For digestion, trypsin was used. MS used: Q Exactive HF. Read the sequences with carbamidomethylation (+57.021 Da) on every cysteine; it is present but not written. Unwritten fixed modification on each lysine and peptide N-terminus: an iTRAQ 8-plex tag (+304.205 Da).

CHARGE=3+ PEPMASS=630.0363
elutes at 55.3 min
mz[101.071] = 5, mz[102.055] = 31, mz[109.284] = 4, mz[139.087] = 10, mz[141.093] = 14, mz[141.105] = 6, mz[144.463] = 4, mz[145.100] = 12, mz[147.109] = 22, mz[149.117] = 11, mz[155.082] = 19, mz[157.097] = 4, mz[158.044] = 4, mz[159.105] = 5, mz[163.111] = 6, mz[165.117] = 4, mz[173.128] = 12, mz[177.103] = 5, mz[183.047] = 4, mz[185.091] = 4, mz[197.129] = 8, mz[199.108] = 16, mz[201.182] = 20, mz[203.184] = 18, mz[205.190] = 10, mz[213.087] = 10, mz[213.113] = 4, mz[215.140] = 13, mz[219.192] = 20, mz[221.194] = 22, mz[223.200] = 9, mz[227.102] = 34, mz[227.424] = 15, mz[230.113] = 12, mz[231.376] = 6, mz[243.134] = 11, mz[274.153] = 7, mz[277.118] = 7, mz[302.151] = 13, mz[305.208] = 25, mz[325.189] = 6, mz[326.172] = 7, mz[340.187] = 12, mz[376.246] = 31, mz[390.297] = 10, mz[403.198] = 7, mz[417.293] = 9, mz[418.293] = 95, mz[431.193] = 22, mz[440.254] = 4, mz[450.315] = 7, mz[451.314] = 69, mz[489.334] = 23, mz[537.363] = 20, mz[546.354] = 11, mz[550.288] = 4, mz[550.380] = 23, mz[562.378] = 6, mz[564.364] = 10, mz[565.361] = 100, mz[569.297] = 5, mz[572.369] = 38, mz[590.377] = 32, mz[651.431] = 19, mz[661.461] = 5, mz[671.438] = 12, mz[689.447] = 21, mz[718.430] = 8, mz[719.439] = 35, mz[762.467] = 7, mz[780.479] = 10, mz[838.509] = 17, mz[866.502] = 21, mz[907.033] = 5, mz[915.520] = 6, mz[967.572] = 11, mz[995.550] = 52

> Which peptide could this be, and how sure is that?
LFPGFEIETVK - 0.99

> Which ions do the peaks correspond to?
102.055	imm. E
305.208	tag ion
390.297	a1
418.293	b1
431.193	internal PGFE
451.314	y1
537.363	a2
550.380	y2
565.361	b2
651.431	y3
719.439	b4
762.467	y4-H2O
780.479	y4
838.509	a5
866.502	b5
995.550	b6

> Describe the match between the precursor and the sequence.
The theoretical value, m/z 630.0395, yields a relative error of -5.1 ppm.

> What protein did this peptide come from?
Asparagine synthetase [glutamine-hydrolyzing] (A0A8C2NEJ3), residues 231 to 241 (shared; other genes: 2).

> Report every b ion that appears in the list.
b1, b2, b4, b5 and b6.